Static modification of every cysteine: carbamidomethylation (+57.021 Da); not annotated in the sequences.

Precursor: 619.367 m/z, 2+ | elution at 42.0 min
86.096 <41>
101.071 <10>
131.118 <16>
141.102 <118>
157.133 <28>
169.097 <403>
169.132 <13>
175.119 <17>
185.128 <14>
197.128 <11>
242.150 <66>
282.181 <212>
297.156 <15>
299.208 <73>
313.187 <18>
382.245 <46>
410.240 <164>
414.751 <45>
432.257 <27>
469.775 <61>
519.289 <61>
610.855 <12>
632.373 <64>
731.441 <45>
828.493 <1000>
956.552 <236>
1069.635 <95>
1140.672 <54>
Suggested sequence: PAIQPVLSGLSR 99%
Share of listed intensity explained: 97%; Cleavages seen: 9 of 11; Neutral mass: 1236.719 Da
Peak labels: 86.096: immonium L/I, 101.071: immonium Q, 141.102: a2, 157.133: int AI-CO, 169.097: b2, 169.132: int PV-CO, 175.119: y1, 185.128: int AI, 197.128: int PV, 242.150: int IQ, 282.181: b3, 313.187: int AIQ, 382.245: a4, 410.240: b4, 414.751: y8++, 432.257: y4, 469.775: y9-H2O++, 519.289: y5, 610.855: precursor-NH3++, 632.373: y6, 731.441: y7, 828.493: y8, 956.552: y9, 1069.635: y10, 1140.672: y11

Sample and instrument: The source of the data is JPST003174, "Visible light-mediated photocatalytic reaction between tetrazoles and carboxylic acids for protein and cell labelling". The proteins underwent trypsin digestion. Tandem mass spectra were obtained by HCD.